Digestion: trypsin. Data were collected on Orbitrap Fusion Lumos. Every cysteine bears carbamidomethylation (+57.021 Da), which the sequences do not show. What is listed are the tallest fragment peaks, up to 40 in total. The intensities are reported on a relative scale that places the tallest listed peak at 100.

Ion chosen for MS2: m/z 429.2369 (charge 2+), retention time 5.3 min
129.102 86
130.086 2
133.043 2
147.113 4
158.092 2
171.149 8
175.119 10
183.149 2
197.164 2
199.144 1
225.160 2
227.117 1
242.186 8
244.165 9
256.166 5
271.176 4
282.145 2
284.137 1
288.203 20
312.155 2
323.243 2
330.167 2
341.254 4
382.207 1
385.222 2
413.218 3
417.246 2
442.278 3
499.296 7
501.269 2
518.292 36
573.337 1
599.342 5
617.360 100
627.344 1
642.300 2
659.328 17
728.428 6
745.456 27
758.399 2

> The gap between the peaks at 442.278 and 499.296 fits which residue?
The gap amounts to 57.018; the matching residue is glycine (G) at residue mass 57.021.

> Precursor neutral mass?
856.459 Da, which is the difference m/z − 1.00728 multiplied by 2.

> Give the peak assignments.
175.119 -> y1+, 288.203 -> y2+, 442.278 -> y4+, 499.296 -> y5+, 659.328 -> y6+, 330.167 -> y6++, 758.399 -> y7+, 199.144 -> b2+, 158.092 -> y1-NH3+, 271.176 -> y2-NH3+, 642.300 -> y6-NH3+, 171.149 -> a2+, 133.043 -> C(cam) immonium

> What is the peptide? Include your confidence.
VVCGPGLR (almost certain, 99%)

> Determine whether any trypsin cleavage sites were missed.
It has none.

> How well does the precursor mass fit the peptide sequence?
The mass error is +0.4 ppm, as the calculated m/z is 429.2367.